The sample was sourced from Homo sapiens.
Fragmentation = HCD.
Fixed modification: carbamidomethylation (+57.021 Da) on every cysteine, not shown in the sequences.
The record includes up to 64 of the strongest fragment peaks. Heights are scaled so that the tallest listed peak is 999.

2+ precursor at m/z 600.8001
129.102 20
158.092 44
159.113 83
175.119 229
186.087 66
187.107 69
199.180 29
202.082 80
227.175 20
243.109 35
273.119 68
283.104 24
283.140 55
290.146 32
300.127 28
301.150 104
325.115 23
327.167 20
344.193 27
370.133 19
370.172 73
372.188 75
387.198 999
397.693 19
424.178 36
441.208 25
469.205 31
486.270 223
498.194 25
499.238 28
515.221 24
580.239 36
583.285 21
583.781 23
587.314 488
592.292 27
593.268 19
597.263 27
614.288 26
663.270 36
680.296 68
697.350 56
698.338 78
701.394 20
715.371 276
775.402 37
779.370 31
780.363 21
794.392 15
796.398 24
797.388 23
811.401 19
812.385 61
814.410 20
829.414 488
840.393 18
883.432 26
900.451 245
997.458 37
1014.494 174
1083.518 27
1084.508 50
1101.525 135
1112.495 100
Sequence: VSNANQTVPDR, very high, 99%
Precursor mass error: -3.2 ppm | Intensity explained: 83% | Protein match: E3 ubiquitin-protein ligase RNF146 (RNF146, Q9NTX7) | Residues: 315-325 | Species: Homo sapiens | Measured neutral mass: 1199.586 Da
Fragment ions:
129.102 20 ?
158.092 44 y1-NH3
159.113 83 a2
175.119 229 y1
186.087 66 NA internal
187.107 69 b2
199.180 29 ?
202.082 80 SN internal
227.175 20 ?
243.109 35 NQ internal
273.119 68 y2-NH3
283.104 24 ?
283.140 55 b3-H2O
290.146 32 y2
300.127 28 NAN internal
301.150 104 b3
325.115 23 ?
327.167 20 ?
344.193 27 a4
370.133 19 ?
370.172 73 y3-NH3
372.188 75 b4
387.198 999 y3
397.693 19 ?
424.178 36 ?
441.208 25 ?
469.205 31 b5-NH3
486.270 223 y4
498.194 25 ?
499.238 28 y9-NH3^2
515.221 24 ?
580.239 36 ?
583.285 21 ?
583.781 23 ?
587.314 488 y5
592.292 27 precursor-NH3^2
593.268 19 ?
597.263 27 b6-NH3
614.288 26 b6
663.270 36 ?
680.296 68 ?
697.350 56 ?
698.338 78 ?
701.394 20 ?
715.371 276 y6
775.402 37 ?
779.370 31 ?
780.363 21 ?
794.392 15 ?
796.398 24 b8-H2O
797.388 23 ?
811.401 19 y7-H2O
812.385 61 y7-NH3
814.410 20 b8
829.414 488 y7
840.393 18 ?
883.432 26 y8-NH3
900.451 245 y8
997.458 37 ?
1014.494 174 y9
1083.518 27 y10-H2O
1084.508 50 y10-NH3
1101.525 135 y10
1112.495 100 ?